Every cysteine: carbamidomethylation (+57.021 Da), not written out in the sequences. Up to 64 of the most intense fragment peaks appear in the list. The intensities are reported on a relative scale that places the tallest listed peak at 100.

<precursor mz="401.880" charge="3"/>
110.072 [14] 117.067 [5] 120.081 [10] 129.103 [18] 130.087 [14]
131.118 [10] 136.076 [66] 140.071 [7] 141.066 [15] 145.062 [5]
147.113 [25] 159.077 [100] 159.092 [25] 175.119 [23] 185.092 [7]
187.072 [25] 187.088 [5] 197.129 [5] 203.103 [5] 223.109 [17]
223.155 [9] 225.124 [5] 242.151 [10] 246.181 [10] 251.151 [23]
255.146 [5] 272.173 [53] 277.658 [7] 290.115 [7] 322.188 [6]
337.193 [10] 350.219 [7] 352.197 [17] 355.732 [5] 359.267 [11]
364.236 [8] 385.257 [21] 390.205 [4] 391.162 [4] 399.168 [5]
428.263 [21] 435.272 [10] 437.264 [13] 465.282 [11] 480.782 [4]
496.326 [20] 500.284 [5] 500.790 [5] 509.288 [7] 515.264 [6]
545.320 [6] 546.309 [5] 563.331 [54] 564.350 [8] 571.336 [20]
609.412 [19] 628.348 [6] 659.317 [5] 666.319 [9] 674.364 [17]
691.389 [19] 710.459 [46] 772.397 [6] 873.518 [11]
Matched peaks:
110.072 → imm. H
117.067 → int GS-CO
129.103 → y1-H2O
130.087 → y1-NH3
136.076 → imm. Y
145.062 → int GS
147.113 → y1
159.077 → a2
187.072 → b2
223.155 → int LH-CO
246.181 → y2
251.151 → int LH
350.219 → int HIV
352.197 → int TLH
355.732 → y6++
359.267 → y3
364.236 → int LHI
428.263 → y7-H2O++
437.264 → y7++
465.282 → int TLHI
480.782 → y8++
496.326 → y4
500.284 → y9-H2O++
500.790 → y9-H2O++ isotope
509.288 → y9++
515.264 → int YTLH
609.412 → y5
710.459 → y6
873.518 → y7
Hits:
* DAGSYTLHIVK (90%)
Molecular formula: C54H86N14O17
Cleavages seen: 9 of 10
From protein: Pregnancy-specific beta-1-glycoprotein 3 (PSG3, Q16557)
Protein's organism: Homo sapiens
Precursor neutral mass: 1202.618 Da

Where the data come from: The specimen is from Homo sapiens. The peptide ions were fragmented by HCD.